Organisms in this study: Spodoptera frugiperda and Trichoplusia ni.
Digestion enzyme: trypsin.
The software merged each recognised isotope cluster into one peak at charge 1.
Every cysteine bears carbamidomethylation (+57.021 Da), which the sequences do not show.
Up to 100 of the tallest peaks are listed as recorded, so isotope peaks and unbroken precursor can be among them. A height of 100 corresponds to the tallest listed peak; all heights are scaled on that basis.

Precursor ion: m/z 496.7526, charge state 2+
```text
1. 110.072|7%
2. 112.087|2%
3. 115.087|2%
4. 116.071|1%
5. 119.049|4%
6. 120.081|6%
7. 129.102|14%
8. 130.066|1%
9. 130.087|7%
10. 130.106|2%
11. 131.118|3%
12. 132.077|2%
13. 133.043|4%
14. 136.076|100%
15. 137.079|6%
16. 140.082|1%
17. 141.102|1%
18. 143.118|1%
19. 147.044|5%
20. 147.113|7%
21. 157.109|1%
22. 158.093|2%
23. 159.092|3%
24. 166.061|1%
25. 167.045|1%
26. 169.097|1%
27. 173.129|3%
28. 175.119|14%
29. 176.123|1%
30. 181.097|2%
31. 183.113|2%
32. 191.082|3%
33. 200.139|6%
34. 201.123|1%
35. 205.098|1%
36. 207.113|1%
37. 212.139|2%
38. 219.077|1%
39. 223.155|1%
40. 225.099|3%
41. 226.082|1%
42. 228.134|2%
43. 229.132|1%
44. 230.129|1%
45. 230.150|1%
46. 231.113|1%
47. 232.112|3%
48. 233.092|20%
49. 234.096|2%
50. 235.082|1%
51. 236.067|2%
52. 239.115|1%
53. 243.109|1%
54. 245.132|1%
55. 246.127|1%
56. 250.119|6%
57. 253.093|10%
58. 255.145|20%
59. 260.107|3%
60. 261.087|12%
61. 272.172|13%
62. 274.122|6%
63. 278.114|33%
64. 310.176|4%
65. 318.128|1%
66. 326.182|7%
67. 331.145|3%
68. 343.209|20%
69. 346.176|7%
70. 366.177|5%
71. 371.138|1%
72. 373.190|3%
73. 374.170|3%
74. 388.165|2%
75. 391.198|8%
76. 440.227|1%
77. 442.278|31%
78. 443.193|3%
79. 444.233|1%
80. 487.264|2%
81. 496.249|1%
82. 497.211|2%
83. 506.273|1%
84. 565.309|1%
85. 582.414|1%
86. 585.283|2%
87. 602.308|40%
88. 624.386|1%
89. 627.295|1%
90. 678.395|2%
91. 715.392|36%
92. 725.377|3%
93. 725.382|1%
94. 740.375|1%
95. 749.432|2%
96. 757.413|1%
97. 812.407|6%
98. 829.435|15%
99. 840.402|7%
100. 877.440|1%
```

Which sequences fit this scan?
YNLCVAPR - very strong

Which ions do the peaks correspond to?
112.087 R-NH3 immonium, 133.043 C(cam) immonium, 136.076 Y immonium, 137.079 Y immonium iso1, 141.102 int AP-CO, 157.109 y1-H2O, 158.093 y1-NH3, 169.097 int AP, 175.119 y1, 176.123 y1 iso1, 200.139 int NL-CO, 228.134 int NL, 246.127 int LC-CO, 250.119 a2, 255.145 y2-NH3, 260.107 b2-H2O, 261.087 b2-NH3, 272.172 y2, 274.122 int LC, 278.114 b2, 326.182 y3-NH3, 331.145 int CVA, 343.209 y3, 373.190 b3-H2O, 374.170 b3-NH3, 388.165 int NLC, 391.198 b3, 442.278 y4, 585.283 y5-NH3, 602.308 y5, 715.392 y6, 812.407 y7-NH3, 829.435 y7

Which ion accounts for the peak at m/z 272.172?
At m/z 272.172 the ion is y2, which denotes the last 2 residues (PR), charge 1+.

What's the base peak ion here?
The annotation at m/z 136.076 is Y immonium, which stands for the immonium ion of tyrosine.

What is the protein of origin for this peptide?
Sorbitol dehydrogenase (SFRICE_008856, A0A2H1WTR0, Spodoptera frugiperda), residues 106 to 113 (other genes whose proteins hold it: 1).

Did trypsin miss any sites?
No.